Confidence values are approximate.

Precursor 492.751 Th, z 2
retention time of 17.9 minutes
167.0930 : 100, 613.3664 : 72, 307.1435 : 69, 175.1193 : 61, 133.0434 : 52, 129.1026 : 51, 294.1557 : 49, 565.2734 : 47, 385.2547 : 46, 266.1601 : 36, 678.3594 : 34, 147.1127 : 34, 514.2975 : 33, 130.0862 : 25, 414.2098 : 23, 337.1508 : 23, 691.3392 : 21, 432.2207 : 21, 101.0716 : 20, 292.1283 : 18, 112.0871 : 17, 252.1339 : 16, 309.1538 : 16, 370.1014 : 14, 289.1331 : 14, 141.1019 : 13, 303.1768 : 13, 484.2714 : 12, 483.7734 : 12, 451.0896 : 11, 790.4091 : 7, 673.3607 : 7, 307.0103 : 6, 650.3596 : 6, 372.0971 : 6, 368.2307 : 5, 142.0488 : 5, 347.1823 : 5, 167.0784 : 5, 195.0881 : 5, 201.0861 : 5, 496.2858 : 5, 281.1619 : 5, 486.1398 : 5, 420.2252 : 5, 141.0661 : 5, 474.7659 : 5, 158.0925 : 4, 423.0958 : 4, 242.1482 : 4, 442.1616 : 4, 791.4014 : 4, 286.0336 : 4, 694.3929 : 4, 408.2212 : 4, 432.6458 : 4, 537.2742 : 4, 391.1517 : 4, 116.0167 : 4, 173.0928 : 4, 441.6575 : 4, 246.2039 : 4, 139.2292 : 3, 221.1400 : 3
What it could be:
#1 H(+57.02)VAEAIC(+57.02)K [60%]
#2 (+57.02)-HVAEAIC(+57.02)K [30%]
Too few site-determining ions to place the modification firmly.
From protein: Apolipoprotein B-100 (APOB, P04114)
Species: Homo sapiens
Precursor neutral mass: 983.487 Da
Labelled peaks, taking the likeliest candidate:
129.1026 → y1-H2O
130.0862 → y1-NH3
133.0434 → imm(C(cam))
147.1127 → y1
167.0930 → a1
266.1601 → a2
289.1331 → y2-H2O
294.1557 → b2
307.1435 → y2
347.1823 → b3-H2O
420.2252 → y3
537.2742 → a5
565.2734 → b5
650.3596 → a6
678.3594 → b6
691.3392 → y6
790.4091 → y7

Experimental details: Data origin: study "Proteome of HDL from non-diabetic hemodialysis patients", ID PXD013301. organism=Homo sapiens. Experimental condition: material: HDL from plasma; clinical group: hemodialysis, non-diabetic. Protein digestion was performed with trypsin. MS instrument: Q Exactive.